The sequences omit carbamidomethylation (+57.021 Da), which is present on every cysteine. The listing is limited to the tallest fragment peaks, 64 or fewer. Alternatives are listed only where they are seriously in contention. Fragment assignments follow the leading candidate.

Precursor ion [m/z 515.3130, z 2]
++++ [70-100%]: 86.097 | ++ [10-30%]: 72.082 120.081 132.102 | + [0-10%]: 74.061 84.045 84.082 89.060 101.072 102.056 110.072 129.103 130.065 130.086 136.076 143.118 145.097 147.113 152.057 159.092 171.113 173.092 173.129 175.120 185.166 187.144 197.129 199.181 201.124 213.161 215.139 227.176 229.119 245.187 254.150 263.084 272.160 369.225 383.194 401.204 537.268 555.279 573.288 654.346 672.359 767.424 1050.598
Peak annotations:
immonium V: 72.082
a1: 74.061
immonium E-18: 84.045
immonium L/I: 86.097
immonium E: 102.056
y1: 132.102
internal AV-28: 143.118
a2: 145.097
internal AV: 171.113
b2: 173.092
internal VL-28: 185.166
internal VE-28: 201.124
internal VL: 213.161
y2-18: 227.176
internal VE: 229.119
y2: 245.187
b3-18: 254.150
b3: 272.160
b4-18: 383.194
b4: 401.204
b6-18: 555.279
b6: 573.288
b7-18: 654.346
b7: 672.359
b8-18: 767.424
Top hit: TAVETAVLLL (prob. 0.99)
PTMs: none | Elemental formula: C47H84N10O15 | Theoretical neutral mass: 1028.6118 Da | Precursor error: -0.3 ppm | Share of listed intensity explained: 75% | Bond coverage: 7 of 9 | From protein: T-complex protein 1 subunit gamma (Cct3, P80318) | Organism: Mus musculus | Observed mass: 1028.611 Da | Cleavage: one end was not made by the enzyme | Order not shown by the fragments: T1-A2, T5-A6

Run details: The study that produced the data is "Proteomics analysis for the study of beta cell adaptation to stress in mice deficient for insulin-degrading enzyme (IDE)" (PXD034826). The biological source of the sample is Mus musculus. Islets (~100 per mouse) lysed in RIPA, ethanol-precipitated, reduced/alkylated (TCEP/CAA), trypsin digested; nanoLC on 50 cm C18 column, 180 min gradient, Q Exactive Plus, top-10 data-dependent HCD, triplicate injections. Experimental condition: strain: NOD; material: pancreatic islets. The peptides result from digestion with trypsin. Processing: isotope clusters collapsed and converted to charge 1; other peaks left as measured.